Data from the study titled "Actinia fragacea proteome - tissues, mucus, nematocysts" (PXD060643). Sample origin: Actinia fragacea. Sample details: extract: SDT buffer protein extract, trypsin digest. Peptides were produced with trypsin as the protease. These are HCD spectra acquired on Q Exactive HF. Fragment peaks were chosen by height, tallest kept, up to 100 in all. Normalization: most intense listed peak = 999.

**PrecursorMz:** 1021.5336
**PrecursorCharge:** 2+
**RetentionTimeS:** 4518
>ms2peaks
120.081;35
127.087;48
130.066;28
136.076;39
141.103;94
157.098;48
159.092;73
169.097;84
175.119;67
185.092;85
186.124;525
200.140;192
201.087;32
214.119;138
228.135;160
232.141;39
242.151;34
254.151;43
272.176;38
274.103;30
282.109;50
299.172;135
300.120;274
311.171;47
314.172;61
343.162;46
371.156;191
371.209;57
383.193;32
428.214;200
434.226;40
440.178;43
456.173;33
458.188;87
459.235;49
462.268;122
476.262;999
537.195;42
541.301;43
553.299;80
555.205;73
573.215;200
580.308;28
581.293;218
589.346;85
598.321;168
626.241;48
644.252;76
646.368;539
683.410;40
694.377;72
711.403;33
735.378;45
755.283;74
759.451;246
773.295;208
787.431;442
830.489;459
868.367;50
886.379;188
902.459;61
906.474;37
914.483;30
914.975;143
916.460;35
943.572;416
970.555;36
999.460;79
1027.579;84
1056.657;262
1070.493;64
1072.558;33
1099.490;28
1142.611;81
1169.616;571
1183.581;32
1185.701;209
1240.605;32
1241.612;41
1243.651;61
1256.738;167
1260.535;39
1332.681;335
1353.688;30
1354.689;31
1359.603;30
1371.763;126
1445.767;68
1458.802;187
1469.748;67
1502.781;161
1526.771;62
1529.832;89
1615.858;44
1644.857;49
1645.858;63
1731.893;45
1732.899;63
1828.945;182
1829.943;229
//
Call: NVPSDASDAEIIALGIPFGR
Probability correct: 99%
Other contenders: none close
PTMs: none
Elemental formula: C90H144N24O30
Mass error: +2.3 ppm
Explained intensity: 54%
Bond coverage: 17 of 19
Measured neutral mass: 2041.053 Da
Residues whose order the peaks leave open: N1-V2, P17-F18
Peak annotations: 120.08 Imm-F, 157.10 internal PS-CO, 175.12 y1, 185.09 internal PS, 186.12 a2, 201.09 internal AE, 214.12 b2, 232.14 y2, 242.15 internal ALG, 274.10 internal SDA, 282.11 internal PSD-H2O, 300.12 internal PSD, 311.17 b3, 314.17 internal AEI, 371.16 internal PSDA, 458.19 internal PSDAS, 459.24 y4-NH3, 476.26 y4, 573.22 internal PSDASD, 589.35 y5, 646.37 y6, 759.45 y7, 830.49 y8, 914.98 y18 2+, 943.57 y9, 1056.66 y10, 1099.49 b11, 1185.70 y11, 1256.74 y12, 1371.76 y13, 1458.80 y14, 1529.83 y15, 1644.86 y16, 1645.86 b17-H2O, 1731.89 y17, 1732.90 y17 isotope, 1828.95 y18, 1829.94 y18 isotope